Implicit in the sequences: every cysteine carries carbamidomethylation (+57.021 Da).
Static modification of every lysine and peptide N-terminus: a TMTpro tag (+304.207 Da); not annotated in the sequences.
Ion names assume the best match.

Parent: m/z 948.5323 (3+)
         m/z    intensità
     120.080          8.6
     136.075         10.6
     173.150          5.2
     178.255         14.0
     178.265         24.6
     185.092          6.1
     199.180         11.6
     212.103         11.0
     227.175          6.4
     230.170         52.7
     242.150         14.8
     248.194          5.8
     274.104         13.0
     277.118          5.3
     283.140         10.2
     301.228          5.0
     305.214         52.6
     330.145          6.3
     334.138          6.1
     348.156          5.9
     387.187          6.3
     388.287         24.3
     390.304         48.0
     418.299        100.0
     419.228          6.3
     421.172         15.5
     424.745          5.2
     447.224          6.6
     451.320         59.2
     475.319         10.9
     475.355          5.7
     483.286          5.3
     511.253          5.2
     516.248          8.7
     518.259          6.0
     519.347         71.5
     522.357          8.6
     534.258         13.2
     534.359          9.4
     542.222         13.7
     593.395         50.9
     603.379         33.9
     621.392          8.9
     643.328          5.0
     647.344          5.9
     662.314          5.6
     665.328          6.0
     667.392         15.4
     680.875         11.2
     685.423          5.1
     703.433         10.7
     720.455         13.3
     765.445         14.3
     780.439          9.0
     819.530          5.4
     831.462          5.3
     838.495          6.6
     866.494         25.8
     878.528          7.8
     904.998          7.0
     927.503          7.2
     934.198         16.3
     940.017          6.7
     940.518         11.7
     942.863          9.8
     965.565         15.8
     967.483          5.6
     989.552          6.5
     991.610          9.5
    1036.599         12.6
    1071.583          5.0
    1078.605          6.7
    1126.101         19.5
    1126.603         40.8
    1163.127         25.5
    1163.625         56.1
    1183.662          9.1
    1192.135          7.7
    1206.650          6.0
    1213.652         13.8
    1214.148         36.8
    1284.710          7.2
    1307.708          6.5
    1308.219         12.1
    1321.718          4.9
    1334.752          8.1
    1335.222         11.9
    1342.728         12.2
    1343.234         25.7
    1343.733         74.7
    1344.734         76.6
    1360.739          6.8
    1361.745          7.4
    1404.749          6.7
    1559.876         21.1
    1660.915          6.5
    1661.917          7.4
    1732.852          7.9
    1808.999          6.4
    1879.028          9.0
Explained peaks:
451.320 y1
522.357 y2
593.395 y3
765.445 y5
878.528 y6
991.610 y7
667.392 y10²⁺
1559.876 y12
780.439 y12²⁺
1660.915 y13
1879.028 y15
940.017 y15²⁺
989.552 y16²⁺
1163.127 y19²⁺
1213.652 y20²⁺
418.299 b1
519.347 b2
703.433 b4
866.494 b5
965.565 b6
1036.599 b7
1183.662 b8
1284.710 b9
1126.101 b18²⁺
685.423 b4-H2O
390.304 a1
838.495 a5
942.863 prec-NH3³⁺
330.145 internal-PSY-H2O
348.156 internal-PSY
419.228 internal-VAFT
447.224 internal-PSYV
518.259 internal-PSYVA
665.328 internal-PSYVAF
120.080 Imm-F
136.075 Imm-Y
305.214 tag ion
940.518 y15²⁺ M+1
1126.603 b18²⁺ M+1
1163.625 y19²⁺ M+1
1214.148 y20²⁺ M+1
1661.917 y13 M+1
First choice: ITPSYVAFTPEGERLIGDAAK - 99%
Mods: only the fixed ones | Formula: C117[13C]14H209N27[15N]4O38 | Calculated monoisotopic mass: 2842.5726 Da | Mass error: +0.9 ppm | Matched intensity: 54% | Backbone bonds with an ion: 15 of 20 | Source protein: Endoplasmic reticulum chaperone BiP (Hspa5, P20029) | Species: Mus musculus

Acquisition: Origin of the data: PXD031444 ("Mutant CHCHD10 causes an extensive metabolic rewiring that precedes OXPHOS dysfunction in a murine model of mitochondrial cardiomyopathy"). Sampled organism(s): Mus musculus. Sample details: material: heart. The peptides result from digestion with trypsin. Which instrument and fragmentation? Orbitrap Fusion Lumos and HCD.